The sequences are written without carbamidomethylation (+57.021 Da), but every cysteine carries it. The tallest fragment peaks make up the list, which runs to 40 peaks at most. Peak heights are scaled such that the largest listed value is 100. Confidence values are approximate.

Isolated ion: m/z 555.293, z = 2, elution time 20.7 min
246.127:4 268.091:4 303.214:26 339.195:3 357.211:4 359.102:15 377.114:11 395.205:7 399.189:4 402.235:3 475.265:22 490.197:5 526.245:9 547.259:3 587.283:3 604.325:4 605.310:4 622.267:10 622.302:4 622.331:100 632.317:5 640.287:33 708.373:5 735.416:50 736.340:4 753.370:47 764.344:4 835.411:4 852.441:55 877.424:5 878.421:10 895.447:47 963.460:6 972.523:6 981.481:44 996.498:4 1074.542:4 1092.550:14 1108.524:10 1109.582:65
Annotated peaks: y3 +GYR 395.205, y4 +M 526.245, y5 +N 640.287, y6 +L 753.370, y7 +V 852.441, y8 +E 981.481, b3 +KEV 357.211, y6-NH3 736.340, y7-NH3 835.411, p 1109.582
Best match: KEVLNMGYR (prob. 0.99)
Molecular formula: C48H80N14O14S
Calculated monoisotopic mass: 1108.5699 Da
Matched intensity: 41%
Neutral mass: 1108.571 Da
Stretches of unproven order: G7-R9
Another precursor seems to contribute: DTCIFGDKR, charge 2, m/z 556.27; its peaks: y2 303.214, b3 377.114, y4 475.265, b4 490.197, y5 622.331, y6 735.416, y7 895.447, y8 996.498

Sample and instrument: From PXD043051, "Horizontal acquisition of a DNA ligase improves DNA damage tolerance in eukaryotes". The specimen is from Adineta vaga. Sample conditions: material: whole animal soluble protein extract. Digest: trypsin. Data were collected on timsTOF Pro.